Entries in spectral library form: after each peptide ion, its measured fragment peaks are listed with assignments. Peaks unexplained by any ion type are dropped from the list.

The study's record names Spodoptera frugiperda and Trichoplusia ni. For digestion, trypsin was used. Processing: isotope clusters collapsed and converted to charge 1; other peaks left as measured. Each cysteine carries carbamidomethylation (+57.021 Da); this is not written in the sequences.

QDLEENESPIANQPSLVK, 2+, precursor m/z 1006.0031
1525.7828, 9 = y14
1396.7413, 16 = y13
1282.7006, 12 = y12
1153.6567, 44 = y11
1066.6238, 83 = y10
856.4870, 40 = y8
841.3218, 20 = b7-NH3
785.4498, 25 = y7
712.2800, 9 = b6-NH3
654.3827, 19 = y6-NH3
615.2617, 9 = b5
543.3492, 100 = y5
524.2842, 12 = internal-PIANQ
486.2174, 16 = b4
469.1950, 19 = b4-NH3
468.2084, 16 = b4-H2O
397.2445, 16 = internal-PSLV
373.1344, 11 = internal-EEN
357.1760, 36 = b3
355.1238, 13 = internal-EEN-H2O
340.1481, 30 = b3-NH3
339.1656, 13 = b3-H2O
314.1360, 10 = internal-ESP
298.1751, 21 = internal-SPI
280.1653, 10 = internal-SPI-H2O
259.0916, 16 = internal-EE
246.1808, 15 = y2
244.0924, 63 = b2
243.1336, 22 = internal-LE
241.0813, 9 = internal-EE-H2O
231.0970, 13 = internal-EE-CO
229.1177, 7 = internal-DL
227.0655, 11 = b2-NH3
226.0818, 29 = b2-H2O
216.0975, 12 = a2
211.1437, 7 = internal-PI
201.1231, 7 = internal-SL
185.0917, 9 = internal-SP
183.1489, 11 = internal-PI-CO
157.0968, 8 = internal-SP-CO
147.1125, 23 = y1
130.0862, 12 = y1-NH3
129.1021, 16 = y1-H2O
Confidence: 0.99